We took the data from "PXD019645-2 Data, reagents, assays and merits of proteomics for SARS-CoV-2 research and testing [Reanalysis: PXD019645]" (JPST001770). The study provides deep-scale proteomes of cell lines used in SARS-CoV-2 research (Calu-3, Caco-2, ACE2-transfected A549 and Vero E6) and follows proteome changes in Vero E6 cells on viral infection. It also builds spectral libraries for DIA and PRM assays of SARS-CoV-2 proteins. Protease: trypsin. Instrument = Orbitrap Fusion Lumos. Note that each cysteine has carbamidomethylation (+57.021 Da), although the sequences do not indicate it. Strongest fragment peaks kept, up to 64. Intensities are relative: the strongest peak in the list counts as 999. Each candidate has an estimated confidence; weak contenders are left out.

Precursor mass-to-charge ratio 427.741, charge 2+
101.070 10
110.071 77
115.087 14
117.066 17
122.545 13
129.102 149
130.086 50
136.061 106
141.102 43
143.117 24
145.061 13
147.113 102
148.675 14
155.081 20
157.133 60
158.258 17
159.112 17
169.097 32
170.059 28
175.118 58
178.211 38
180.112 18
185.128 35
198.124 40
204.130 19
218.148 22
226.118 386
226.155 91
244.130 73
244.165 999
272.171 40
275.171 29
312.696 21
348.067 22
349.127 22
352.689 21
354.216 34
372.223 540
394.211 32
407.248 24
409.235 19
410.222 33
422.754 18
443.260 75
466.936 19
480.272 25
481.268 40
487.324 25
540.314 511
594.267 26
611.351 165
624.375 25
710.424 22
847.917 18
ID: GSVAPAPGAK, very high
PTMs: none
Formula: C37H63N11O12
Theoretical neutral mass: 853.4658 Da
Intensity explained: 53%
Observed mass: 853.467 Da
Peaks accounted for: 147.113 (y1); 218.148 (y2); 275.171 (y3); 372.223 (y4); 443.260 (y5); 540.314 (y6); 611.351 (y7); 710.424 (y8); 145.061 (b2); 244.130 (b3); 129.102 (y1-H2O); 130.086 (y1-NH3); 354.216 (y4-H2O); 226.118 (b3-H2O); 394.211 (b5-H2O); 117.066 (a2); 141.102 (int(AP-CO)); 155.081 (int(PG)); 169.097 (int(AP))